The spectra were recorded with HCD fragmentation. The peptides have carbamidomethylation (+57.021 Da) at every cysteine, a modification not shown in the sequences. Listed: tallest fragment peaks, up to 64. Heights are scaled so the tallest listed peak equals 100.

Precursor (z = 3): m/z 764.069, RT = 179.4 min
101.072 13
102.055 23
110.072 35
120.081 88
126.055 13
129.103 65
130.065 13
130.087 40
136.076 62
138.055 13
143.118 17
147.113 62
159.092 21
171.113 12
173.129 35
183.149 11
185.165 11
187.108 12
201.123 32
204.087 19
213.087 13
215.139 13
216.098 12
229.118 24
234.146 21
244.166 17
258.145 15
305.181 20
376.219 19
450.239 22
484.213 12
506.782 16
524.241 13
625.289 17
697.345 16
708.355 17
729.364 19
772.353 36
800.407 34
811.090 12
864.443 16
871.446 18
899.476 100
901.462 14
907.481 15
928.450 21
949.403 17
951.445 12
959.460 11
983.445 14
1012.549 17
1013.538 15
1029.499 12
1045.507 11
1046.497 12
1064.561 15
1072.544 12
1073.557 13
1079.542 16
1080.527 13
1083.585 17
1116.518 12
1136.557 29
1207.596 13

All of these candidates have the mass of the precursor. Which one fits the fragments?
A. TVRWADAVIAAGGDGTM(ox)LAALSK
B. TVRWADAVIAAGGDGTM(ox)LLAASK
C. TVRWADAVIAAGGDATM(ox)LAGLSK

B fits best. Matched b and y fragment ions: 16 for A, 18 for B and 15 for C.

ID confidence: confident, 99%
Assigned peaks:
y1: 147.113
y2: 234.146
y3: 305.181
y4: 376.219
y9: 907.481
y11: 1079.542
y12: 1136.557
y13: 1207.596
b2: 201.123
b6: 729.364
b7: 800.407
b8: 899.476
b8^2+: 450.239
b9: 1012.549
b9^2+: 506.782
b10: 1083.585
b18^2+: 901.462
b22^2+: 1072.544
y1-H2O: 129.103
y1-NH3: 130.087
a2: 173.129
AV-CO internal: 143.118
AV internal: 171.113
imm W: 159.092